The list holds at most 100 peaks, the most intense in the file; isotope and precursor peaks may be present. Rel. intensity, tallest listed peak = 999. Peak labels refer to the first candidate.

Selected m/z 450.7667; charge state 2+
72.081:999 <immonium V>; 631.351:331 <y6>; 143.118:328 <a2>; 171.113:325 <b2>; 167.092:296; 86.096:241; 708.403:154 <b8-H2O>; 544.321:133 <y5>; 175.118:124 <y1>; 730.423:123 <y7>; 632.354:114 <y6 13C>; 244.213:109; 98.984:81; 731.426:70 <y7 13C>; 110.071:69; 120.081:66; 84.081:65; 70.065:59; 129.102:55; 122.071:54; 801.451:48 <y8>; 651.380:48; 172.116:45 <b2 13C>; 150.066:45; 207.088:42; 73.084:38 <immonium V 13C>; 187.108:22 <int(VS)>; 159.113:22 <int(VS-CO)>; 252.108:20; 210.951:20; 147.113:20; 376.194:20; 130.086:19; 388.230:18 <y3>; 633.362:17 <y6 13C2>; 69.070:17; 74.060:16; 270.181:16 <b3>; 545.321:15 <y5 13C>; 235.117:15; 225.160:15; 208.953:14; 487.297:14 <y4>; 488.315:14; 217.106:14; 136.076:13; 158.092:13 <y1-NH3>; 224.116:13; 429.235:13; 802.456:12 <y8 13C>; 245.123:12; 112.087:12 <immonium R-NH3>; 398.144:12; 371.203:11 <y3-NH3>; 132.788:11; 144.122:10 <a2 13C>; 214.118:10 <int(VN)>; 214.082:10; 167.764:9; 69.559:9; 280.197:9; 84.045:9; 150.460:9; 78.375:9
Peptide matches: {"VAVSGVNVR": "99%"}
Elemental formula: C38H69N13O12; Precursor error: -0.0 ppm; Observed mass: 899.519 Da

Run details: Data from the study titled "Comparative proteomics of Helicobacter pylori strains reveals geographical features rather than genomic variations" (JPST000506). Experimental condition: organism: Helicobacter pylori. The peptides result from digestion with trypsin.